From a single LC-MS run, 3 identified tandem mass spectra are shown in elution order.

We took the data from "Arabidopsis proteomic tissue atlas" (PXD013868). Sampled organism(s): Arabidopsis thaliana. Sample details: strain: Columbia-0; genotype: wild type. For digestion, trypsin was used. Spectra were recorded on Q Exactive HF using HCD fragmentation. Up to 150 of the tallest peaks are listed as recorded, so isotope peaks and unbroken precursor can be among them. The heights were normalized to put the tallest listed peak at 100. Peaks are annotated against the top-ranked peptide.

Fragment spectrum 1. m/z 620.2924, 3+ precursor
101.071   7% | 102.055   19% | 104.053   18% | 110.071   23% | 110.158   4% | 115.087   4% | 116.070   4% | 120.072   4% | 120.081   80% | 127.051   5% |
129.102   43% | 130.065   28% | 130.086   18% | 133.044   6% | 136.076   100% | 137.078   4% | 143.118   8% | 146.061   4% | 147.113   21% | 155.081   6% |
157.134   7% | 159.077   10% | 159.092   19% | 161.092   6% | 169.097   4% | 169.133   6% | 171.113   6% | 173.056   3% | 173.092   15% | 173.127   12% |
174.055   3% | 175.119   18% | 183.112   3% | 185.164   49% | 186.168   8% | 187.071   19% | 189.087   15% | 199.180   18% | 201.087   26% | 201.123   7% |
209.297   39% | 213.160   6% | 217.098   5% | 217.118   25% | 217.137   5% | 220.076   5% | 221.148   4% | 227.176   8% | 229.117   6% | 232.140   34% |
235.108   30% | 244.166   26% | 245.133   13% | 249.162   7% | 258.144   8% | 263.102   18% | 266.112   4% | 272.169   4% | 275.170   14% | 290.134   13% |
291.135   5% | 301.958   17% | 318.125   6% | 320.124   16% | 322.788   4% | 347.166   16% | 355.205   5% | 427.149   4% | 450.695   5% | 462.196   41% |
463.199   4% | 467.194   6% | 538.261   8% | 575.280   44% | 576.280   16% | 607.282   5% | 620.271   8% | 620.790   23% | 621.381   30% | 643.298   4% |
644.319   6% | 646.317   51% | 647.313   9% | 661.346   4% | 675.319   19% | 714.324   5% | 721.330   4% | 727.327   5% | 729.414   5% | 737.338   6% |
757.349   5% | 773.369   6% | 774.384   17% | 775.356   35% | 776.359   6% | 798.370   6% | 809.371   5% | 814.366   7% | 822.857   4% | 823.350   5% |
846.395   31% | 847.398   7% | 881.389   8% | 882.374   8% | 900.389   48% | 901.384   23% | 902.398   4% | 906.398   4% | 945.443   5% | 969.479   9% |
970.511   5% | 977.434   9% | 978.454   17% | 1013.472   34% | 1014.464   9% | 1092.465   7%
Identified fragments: 175.119 y1 +R; 232.140 y2 +G; 347.166 y3 +D; 462.196 y4 +D; 575.280 y5 +I; 646.317 y6 +A; 775.356 y7 +E; 846.395 y8 +A; 201.087 b2 +EA; 714.324 b6; 900.389 b8 +EG; 450.695 b8++; 1013.472 b9 +L; 607.282 b11++ +AE; 814.366 b15++; 757.349 y7-H2O; 882.374 b8-H2O; 102.055 a1; 173.092 a2; 104.053 M immonium; 463.199 y4 M+1; 576.280 y5 M+1; 776.359 y7 M+1; 847.398 y8 M+1
Proposed peptide: EARPMEEGLAEAIDDGR - 99%
Error: +1.4 ppm; Bonds covered: 11 of 16; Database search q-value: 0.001; Cleavage: one end was not made by the enzyme

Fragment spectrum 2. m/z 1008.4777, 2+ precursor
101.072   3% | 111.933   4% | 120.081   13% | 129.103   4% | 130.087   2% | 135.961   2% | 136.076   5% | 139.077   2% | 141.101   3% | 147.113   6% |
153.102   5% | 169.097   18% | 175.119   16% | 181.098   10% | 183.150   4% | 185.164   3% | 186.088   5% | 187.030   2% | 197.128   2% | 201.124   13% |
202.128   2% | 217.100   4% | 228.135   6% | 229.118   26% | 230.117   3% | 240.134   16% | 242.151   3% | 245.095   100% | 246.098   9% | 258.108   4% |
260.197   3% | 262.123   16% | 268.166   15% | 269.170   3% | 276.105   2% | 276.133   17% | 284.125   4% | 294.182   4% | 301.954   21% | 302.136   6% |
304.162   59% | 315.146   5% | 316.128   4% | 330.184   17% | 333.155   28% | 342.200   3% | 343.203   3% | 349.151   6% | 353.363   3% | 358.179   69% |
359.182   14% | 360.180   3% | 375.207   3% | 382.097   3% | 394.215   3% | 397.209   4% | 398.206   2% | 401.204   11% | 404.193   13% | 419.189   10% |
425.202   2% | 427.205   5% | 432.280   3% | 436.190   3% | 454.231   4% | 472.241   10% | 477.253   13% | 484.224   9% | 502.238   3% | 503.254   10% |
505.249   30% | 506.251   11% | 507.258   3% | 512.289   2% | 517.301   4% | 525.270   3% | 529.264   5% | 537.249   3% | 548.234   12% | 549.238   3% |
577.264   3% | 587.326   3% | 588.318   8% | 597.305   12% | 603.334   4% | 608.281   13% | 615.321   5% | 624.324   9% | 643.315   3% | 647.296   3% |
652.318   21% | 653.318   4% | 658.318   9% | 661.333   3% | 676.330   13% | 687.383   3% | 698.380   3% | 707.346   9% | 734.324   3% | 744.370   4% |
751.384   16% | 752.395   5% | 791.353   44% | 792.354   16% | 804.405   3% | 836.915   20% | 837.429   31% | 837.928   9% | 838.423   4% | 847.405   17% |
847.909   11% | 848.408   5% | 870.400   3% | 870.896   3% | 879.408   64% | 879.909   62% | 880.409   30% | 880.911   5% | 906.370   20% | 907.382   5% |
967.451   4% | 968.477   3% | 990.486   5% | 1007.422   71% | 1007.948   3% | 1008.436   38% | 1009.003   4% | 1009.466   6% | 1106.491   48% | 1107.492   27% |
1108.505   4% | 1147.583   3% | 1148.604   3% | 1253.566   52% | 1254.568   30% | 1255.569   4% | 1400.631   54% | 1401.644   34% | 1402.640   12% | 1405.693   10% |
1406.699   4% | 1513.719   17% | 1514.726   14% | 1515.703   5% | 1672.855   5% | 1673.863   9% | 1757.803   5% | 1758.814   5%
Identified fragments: 175.119 y1 +R; 304.162 y2 +E; 419.189 y3 +D; 548.234 y4 +E; 647.296 y5 +V; 734.324 y6 +S; 791.353 y7 +G; 1106.491 y10 +VTD; 1253.566 y11 +F; 1400.631 y12 +F; 1513.719 y13 +I; 1757.803 y15 +PM(+15.99); 879.408 y15++; 502.238 b5; 615.321 b6 +I; 847.405 y15-CH4SO++; 870.400 y15-H2O++; 240.134 b3-H2O; 484.224 b5-H2O; 597.305 b6-H2O; 744.370 b7-H2O; 587.326 a6; 358.179 IPM(+15.99) internal; 394.215 FFV internal; 505.249 PM(+15.99)IF internal; 652.318 PM(+15.99)IFF internal; 751.384 PM(+15.99)IFFV internal; 120.081 F immonium; 359.182 IPM(+15.99) internal M+1; 506.251 PM(+15.99)IF internal M+1; 507.258 PM(+15.99)IF internal M+2; 549.238 y4 M+1; 653.318 PM(+15.99)IFF internal M+1; 792.354 y7 M+1; 847.909 y15-CH4SO++ M+1; 848.408 y15-CH4SO++ M+2; 870.896 y15-H2O++ M+1; 879.909 y15++ M+1; 880.409 y15++ M+2; 880.911 y15++ M+3; 1107.492 y10 M+1; 1108.505 y10 M+2; 1254.568 y11 M+1; 1255.569 y11 M+2; 1401.644 y12 M+1; 1402.640 y12 M+2; 1514.726 y13 M+1; 1758.814 y15 M+1
Proposed peptide: GSIPM(+15.99)IFFVTDGSVEDER picked at isotope +1 - 99%
Bonds covered: 12 of 17; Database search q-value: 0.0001

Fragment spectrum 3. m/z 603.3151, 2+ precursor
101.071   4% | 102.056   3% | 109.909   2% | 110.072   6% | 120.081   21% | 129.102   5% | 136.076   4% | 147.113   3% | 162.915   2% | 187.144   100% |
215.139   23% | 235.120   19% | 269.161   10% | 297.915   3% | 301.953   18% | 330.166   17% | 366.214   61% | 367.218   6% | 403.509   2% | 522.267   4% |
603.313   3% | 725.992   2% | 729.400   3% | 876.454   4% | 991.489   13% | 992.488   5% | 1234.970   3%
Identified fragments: 269.161 y2 +HL; 366.214 y3 +P; 729.400 y6 +SYL; 876.454 y7 +F; 991.489 y8 +D; 215.139 b2 +TL; 330.166 b3 +D; 187.144 a2; 603.313 precursor++; 235.120 PH internal; 110.072 H immonium; 120.081 F immonium; 136.076 Y immonium; 367.218 y3 M+1; 992.488 y8 M+1
Proposed peptide: TLDFSYLPHL - 99%
Error: +2.3 ppm; Bonds covered: 5 of 9; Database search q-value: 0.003; Cleavage: one end was not made by the enzyme